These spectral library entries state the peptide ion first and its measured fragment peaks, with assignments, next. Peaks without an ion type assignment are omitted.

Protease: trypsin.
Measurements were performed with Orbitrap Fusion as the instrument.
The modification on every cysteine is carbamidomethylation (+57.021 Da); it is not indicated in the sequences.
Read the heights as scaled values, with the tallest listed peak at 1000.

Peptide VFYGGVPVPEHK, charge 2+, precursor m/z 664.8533
'110.072': 355 [H immonium]
'120.080': 1000 [F immonium]
'129.102': 423 [y(1)-H2O]
'130.086': 116 [y(1)-NH3]
'136.075': 712 [Y immonium]
'147.112': 239 [y(1)]
'197.128': 65 [VP internal]
'219.148': 817 [a(2)]
'247.143': 406 [b(2)]
'266.161': 103 [y(2)-H2O]
'278.112': 218 [YGG internal]
'284.171': 226 [y(2)]
'364.161': 99 [PEH internal]
'510.265': 724 [y(4)]
'706.385': 676 [y(6)]
'919.494': 282 [y(9)]
'1082.554': 78 [y(10)]
Chance of being right: 99%

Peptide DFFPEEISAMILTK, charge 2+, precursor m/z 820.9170
'120.081': 906 [F immonium]
'129.102': 141 [y(1)-H2O]
'130.086': 28 [y(1)-NH3]
'147.113': 74 [y(1)]
'199.108': 262 [PE-CO internal]
'201.124': 43 [IS internal]
'215.138': 31 [LT internal]
'217.134': 59 [FP-CO internal]
'227.103': 384 [PE internal]
'235.108': 1000 [a(2)]
'245.128': 38 [FP internal]
'248.160': 200 [y(2)]
'263.102': 753 [b(2)]
'290.118': 67 [SAM internal]
'356.145': 477 [PEE internal]
'361.244': 215 [y(3)]
'403.202': 104 [ISAM internal]
'469.232': 217 [PEEI internal]
'474.326': 65 [y(4)]
'556.265': 39 [PEEIS internal]
'605.370': 59 [y(5)]
'616.340': 264 [y(11)^2]
'676.410': 53 [y(6)]
'763.439': 269 [y(7)]
'876.520': 216 [y(8)]
'1005.569': 215 [y(9)]
'1134.608': 179 [y(10)]
'1231.658': 451 [y(11)]
Chance of being right: 99%